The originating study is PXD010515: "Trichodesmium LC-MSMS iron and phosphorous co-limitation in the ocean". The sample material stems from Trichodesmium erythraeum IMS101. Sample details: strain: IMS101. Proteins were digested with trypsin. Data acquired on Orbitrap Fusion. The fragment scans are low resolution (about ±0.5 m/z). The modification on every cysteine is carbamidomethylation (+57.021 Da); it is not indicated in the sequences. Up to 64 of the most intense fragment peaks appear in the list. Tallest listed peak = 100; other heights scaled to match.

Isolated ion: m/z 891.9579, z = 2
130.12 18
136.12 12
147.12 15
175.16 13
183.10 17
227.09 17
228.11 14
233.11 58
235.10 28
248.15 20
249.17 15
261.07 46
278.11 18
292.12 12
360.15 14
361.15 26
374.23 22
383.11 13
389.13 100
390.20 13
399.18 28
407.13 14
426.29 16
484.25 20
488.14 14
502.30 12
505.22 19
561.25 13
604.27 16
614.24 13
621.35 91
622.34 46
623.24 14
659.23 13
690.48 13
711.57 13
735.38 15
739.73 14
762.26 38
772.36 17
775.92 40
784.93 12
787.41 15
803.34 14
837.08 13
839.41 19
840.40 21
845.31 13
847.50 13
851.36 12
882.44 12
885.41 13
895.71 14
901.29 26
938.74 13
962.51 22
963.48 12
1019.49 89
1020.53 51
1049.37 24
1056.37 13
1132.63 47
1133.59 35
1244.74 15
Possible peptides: {"DFPYQIGGGNLPYITK": "99%"}
PTMs: none
Chemical formula: C84H123N19O24
Theoretical neutral mass: 1781.8988 Da
Intensity explained: 40%
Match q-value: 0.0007
Marked peaks: 130.12 is y(1)-NH3; 136.12 is Y immonium; 147.12 is y(1); 235.10 is a(2); 248.15 is y(2); 360.15 is b(3); 361.15 is y(3); 505.22 is b(4)-H2O; 604.27 is y(5)-NH3; 621.35 is y(5); 622.34 is y(5) 13C; 803.34 is b(7)-H2O; 962.51 is y(9); 963.48 is y(9) 13C; 1019.49 is y(10); 1020.53 is y(10) 13C; 1049.37 is b(10); 1132.63 is y(11); 1133.59 is y(11) 13C